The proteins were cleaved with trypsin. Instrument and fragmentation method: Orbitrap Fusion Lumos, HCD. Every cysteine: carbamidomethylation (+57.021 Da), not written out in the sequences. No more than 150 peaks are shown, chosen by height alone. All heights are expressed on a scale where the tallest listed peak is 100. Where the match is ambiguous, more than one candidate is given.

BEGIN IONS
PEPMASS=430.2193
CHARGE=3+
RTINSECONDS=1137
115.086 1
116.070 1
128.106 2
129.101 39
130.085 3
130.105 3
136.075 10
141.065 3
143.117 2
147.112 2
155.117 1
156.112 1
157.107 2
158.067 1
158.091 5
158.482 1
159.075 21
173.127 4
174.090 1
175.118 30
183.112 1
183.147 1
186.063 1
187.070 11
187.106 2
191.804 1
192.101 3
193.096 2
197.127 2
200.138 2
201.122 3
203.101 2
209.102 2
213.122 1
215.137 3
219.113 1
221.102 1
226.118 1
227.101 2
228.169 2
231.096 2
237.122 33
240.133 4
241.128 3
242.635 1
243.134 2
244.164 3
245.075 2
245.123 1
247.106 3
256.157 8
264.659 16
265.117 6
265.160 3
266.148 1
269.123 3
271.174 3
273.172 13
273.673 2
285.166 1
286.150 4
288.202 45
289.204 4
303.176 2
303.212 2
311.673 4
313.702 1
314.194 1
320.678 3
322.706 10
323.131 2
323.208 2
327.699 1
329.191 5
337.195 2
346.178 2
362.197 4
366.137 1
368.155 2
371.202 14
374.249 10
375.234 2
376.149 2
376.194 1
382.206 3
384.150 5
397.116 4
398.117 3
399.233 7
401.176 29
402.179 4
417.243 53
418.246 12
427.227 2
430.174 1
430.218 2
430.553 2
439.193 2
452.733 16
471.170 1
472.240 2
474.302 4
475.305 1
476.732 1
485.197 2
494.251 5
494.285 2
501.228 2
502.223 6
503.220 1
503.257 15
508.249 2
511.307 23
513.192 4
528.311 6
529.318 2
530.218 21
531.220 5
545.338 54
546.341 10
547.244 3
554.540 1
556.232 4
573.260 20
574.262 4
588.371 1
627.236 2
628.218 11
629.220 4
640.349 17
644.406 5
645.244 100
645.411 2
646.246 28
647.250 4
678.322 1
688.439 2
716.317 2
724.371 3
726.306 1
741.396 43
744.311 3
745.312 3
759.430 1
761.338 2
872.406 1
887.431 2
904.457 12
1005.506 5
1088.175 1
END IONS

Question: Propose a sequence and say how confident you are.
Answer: REDEDVKEIR
How sure: 0.99

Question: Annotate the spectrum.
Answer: y1 at 175.118 | y2 at 288.202 | y3 at 417.243 | y4 at 545.338 | y4^2 at 273.172 | y5 at 644.406 | y5^2 at 322.706 | y6 at 759.430 | b2 at 286.150 | b3 at 401.176 | b4 at 530.218 | b5 at 645.244 | b6 at 744.311 | b7 at 872.406 | b8^2 at 501.228 | y1-H2O at 157.107 | y1-NH3 at 158.091 | y2-NH3 at 271.174 | y3-H2O at 399.233 | y4-NH3 at 528.311 | y4-NH3^2 at 264.659 | y5-H2O^2 at 313.702 | y5-NH3^2 at 314.194 | b2-NH3 at 269.123 | b3-NH3 at 384.150 | b4-NH3 at 513.192 | b5-H2O at 627.236 | b5-NH3 at 628.218 | b6-H2O at 726.306 | a4 at 502.223 | a6 at 716.317 | precursor^3 at 430.218 | EI-CO internal at 215.137 | VK internal at 228.169 | EI internal at 243.134 | ED internal at 245.075 | EDVK internal at 472.240 | y4-NH3^2 M+1 at 265.160 | y4^2 M+1 at 273.673 | y2 M+1 at 289.204 | y5^2 M+1 at 323.208 | b3 M+1 at 402.179 | y3 M+1 at 418.246 | precursor^3 M+1 at 430.553 | y4-NH3 M+1 at 529.318 | b4 M+1 at 531.220 | y4 M+1 at 546.341 | b5-NH3 M+1 at 629.220 | y5 M+1 at 645.411 | b5 M+1 at 646.246 | b5 M+2 at 647.250 | b6 M+1 at 745.312

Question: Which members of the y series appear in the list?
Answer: y1, y2, y3, y4, y5 and y6.

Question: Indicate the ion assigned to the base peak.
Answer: m/z 645.244 represents b5, namely the first 5 residues (REDED), charge 1+.